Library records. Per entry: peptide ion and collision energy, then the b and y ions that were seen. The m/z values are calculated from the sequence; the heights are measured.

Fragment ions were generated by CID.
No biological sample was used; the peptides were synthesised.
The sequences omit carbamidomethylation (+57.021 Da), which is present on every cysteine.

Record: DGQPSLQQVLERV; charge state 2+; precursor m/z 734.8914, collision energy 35
274.19	4	y2
301.11	4	b3
403.23	7	y3
516.31	16	y4
584.84	100	y10^2
598.28	3	b6
615.38	6	y5
648.87	4	y11^2
676.35	33	b12^2
726.34	4	b7
743.44	7	y6
854.40	3	b8
871.50	11	y7
953.47	9	b9
984.58	3	y8
1066.55	6	b10
1071.62	3	y9
1168.67	37	y10
1195.60	5	b11

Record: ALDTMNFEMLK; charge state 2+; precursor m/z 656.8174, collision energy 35
260.20	9	y2
300.16	22	b3
391.24	19	y3
401.20	20	b4
456.72	8	y7^2
507.24	5	y8^2
520.28	23	y4
532.24	31	b5
564.76	25	y9^2
621.30	16	y10^2
646.29	8	b6
667.35	19	y5
781.39	81	y6
793.35	11	b7
912.43	59	y7
922.40	11	b8
1013.48	45	y8
1053.44	11	b9
1128.51	100	y9
1166.52	27	b10

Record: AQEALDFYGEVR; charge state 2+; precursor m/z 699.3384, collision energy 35
200.10	4	b2
274.19	16	y2
329.15	14	b3
385.70	4	y6^2
400.18	12	b4
403.23	9	y3
460.25	48	y4
499.75	1	y8^2
513.27	27	b5
599.79	7	y10^2
623.31	43	y5
628.29	23	b6
663.82	4	y11^2
770.38	40	y6
775.36	19	b7
885.41	100	y7
938.43	27	b8
995.45	7	b9
998.49	47	y8
1069.53	43	y9
1124.49	11	b10
1198.57	58	y10
1223.56	12	b11

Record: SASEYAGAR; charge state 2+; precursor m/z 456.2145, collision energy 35
159.08	27	b2
175.12	7	y1
246.16	10	y2
303.18	32	y3
333.66	1	y6^2
374.21	38	y4
375.15	22	b4
377.18	52	y7^2
412.70	17	y8^2
537.28	49	y5
538.21	30	b5
609.25	17	b6
666.32	22	y6
737.31	5	b8
753.35	100	y7

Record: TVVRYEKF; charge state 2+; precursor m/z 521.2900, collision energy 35
166.09	10	y1
201.12	32	b2
293.65	1	y4^2
294.18	22	y2
300.19	3	b3
374.70	4	b6^2
421.23	24	y6^2
423.22	3	y3
438.75	24	b7^2
456.29	12	b4
470.77	8	y7^2
586.29	4	y4
619.36	11	b5
742.39	11	y5
748.40	100	b6
841.46	61	y6
876.49	37	b7

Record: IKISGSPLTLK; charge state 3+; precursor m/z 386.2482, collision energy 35
147.11	4	y1
242.19	33	b2
250.17	1	b5^2
260.20	2	y2
286.19	100	y5^2
293.68	12	b6^2
329.71	9	y6^2
342.21	6	b7^2
355.27	5	b3
358.22	4	y7^2
361.24	16	y3
398.75	1	b8^2
442.30	2	b4
449.27	22	b9^2
458.28	39	y9^2
474.33	13	y4
499.32	4	b5
505.82	1	b10^2
522.33	44	y10^2
571.38	47	y5
586.36	27	b6
658.41	8	y6
715.43	6	y7
802.47	2	y8

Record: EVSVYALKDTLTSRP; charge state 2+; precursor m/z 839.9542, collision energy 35
316.15	4	b3
415.22	4	b4
460.25	1	y4
515.80	1	y9^2
551.32	7	y10^2
578.28	7	b5
632.85	27	y11^2
674.38	10	y6
682.38	22	y12^2
725.90	77	y13^2
775.43	30	y14^2
782.42	3	b14^2
789.41	4	y7
917.51	5	y8
1101.63	100	y10
1264.69	90	y11
1363.76	4	y12
1450.79	10	y13

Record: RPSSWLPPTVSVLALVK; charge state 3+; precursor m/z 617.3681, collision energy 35
246.18	1	y2
341.19	1	b3
359.27	2	y3
364.20	11	b6^2
365.25	2	y7^2
412.72	16	b7^2
414.78	3	y8^2
430.30	6	y4
461.25	4	b8^2
511.77	7	b9^2
513.83	1	y10^2
543.39	8	y5
561.31	16	b10^2
562.36	100	y11^2
642.45	4	y6
654.36	7	b12^2
710.90	9	b13^2
711.94	2	y13^2
727.39	71	b6
729.49	19	y7
746.42	7	b14^2
802.96	2	b15^2
824.44	1	b7
828.56	3	y8
852.50	4	b16^2
929.60	2	y9
1022.54	1	b9
1026.66	9	y10
1123.71	5	y11

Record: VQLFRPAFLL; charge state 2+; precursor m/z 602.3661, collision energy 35
228.13	4	b2
245.19	10	y2
341.22	5	b3
463.29	1	y4
480.28	7	b8^2
488.29	7	b4
488.80	6	y8^2
536.82	100	b9^2
552.83	2	y9^2
560.34	21	y5
644.39	23	b5
716.45	9	y6
812.48	3	b7
863.51	18	y7
959.55	23	b8
976.60	10	y8
1072.63	4	b9

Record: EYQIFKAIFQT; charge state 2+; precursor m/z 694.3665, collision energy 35
293.11	5	b2
395.19	5	y3
421.17	38	b3
508.28	25	y4
534.26	35	b4
548.31	30	y9^2
570.81	8	b9^2
579.31	30	y5
629.85	18	y10^2
634.84	12	b10^2
681.32	43	b5
707.41	62	y6
809.42	8	b6
854.48	100	y7
880.46	22	b7
967.56	35	y8
993.54	2	b8
1095.62	10	y9